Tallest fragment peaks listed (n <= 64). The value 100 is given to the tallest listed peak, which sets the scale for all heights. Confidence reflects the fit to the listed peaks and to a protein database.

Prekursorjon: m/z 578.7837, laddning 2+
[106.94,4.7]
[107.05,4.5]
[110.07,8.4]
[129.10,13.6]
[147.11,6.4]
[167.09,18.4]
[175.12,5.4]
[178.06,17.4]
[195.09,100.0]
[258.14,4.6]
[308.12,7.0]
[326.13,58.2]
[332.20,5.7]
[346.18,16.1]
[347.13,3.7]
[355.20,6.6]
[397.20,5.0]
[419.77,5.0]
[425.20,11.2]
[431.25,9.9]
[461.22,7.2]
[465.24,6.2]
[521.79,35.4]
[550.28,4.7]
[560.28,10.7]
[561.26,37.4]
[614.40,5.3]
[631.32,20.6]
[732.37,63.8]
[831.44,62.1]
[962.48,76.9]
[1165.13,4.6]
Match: GHMVTAVDNGR (prob. 99%)
Modified residues: none; Formula: C46H77N17O16S; Theoretical neutral mass: 1155.5455 Da; Mass error: +6.4 ppm; Explained intensity: 74%; Backbone bonds with an ion: 9 of 10; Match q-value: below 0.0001; Neutral mass: 1155.553 Da; Residues the ladder does not order: N9-G10
Fragment assignments:
b2	195.09
y9	962.48
y7	732.37
y8	831.44
b3	326.13
y6	631.32
a2	167.09
y3	346.18
b4	425.20
y5	560.28
H immonium	110.07
y4	461.22
b3-H2O	308.12
y1	175.12
a4	397.20
y10(2+)	550.28

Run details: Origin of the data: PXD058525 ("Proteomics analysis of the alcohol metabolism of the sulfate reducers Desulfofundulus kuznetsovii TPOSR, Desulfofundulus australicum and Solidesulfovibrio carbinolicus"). Recorded for this sample: material: cells; genotype: wild type; treatment: electron donor: ethanol; dose: 20 mM; medium: sulfate basal medium with cobalt and vitamin B12; time: mid-exponential phase. Digest: trypsin. Run on Orbitrap Exploris 480, fragmented with HCD.